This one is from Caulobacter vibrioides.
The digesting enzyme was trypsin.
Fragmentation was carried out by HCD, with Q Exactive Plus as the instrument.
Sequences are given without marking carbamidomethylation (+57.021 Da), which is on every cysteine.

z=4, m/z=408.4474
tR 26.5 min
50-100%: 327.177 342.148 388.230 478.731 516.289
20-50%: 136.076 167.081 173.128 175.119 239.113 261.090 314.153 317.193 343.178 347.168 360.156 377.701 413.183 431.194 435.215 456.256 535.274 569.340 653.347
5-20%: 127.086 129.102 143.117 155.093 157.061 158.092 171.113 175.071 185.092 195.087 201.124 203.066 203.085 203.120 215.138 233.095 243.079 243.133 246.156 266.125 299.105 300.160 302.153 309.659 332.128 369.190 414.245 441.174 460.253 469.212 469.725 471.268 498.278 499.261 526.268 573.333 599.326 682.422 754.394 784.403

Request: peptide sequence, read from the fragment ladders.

The precursor has m/z 408.4474 and charge 4+, which gives a neutral mass of 1629.760 Da.

Take water plus a proton (19.018) as the start and read the y series from the C-terminus:
y1 175.119: +156.101 = R
y2 246.156: +71.037 = A
y3 317.193: +71.037 = A
y4 388.230: +71.037 = A
y5 516.289: +128.059 = Q
y6 653.347: +137.058 = H
y7 754.394: +101.047 = T
How far from the last y ion to MH+? 876.37 = a gap, not read here

With a proton (1.007) as the starting point, the b ladder from the N-terminus reads:
b2 261.090: +260.083 = a gap that may be E + M (this step gives no order)
b3 360.156: +99.066 = V
b4 431.194: +71.038 = A

From b 431.194, y 754.394 and the neutral mass: 446.19 = a gap, not read here

What the steps support is <260.083>VA<446.19>THQAAAR; they leave the rest open.

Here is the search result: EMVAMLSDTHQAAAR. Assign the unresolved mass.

EM accounts for the 260.083 gap (calc. 260.083).
MLSD accounts for the 446.19 gap (calc. 446.184).
The whole peptide comes to 1629.760 Da, against 1629.760 measured.

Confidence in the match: 99%
Peak labels: y1 at 175.12, y2 at 246.16, y3 at 317.19, y4 at 388.23, y5 at 516.29, y6 at 653.35, y6^2 at 327.18, y7 at 754.39, y7^2 at 377.70, y8^2 at 435.22, y9^2 at 478.73, y10^2 at 535.27, b2 at 261.09, b3 at 360.16, b4 at 431.19, y1-NH3 at 158.09, y5-NH3 at 499.26, y7-NH3^2 at 369.19, y9-H2O^2 at 469.73, y10-H2O^2 at 526.27, b2-H2O at 243.08, b3-H2O at 342.15, b4-H2O at 413.18, a2 at 233.10, int(VA-CO) at 143.12, int(VA) at 171.11, int(LS-CO) at 173.13, int(SD-CO) at 175.07, int(LS) at 201.12, int(SD) at 203.07, int(AM) at 203.09, int(TH) at 239.11, int(HQ) at 266.13, int(MVA) at 302.15, int(SDTH) at 441.17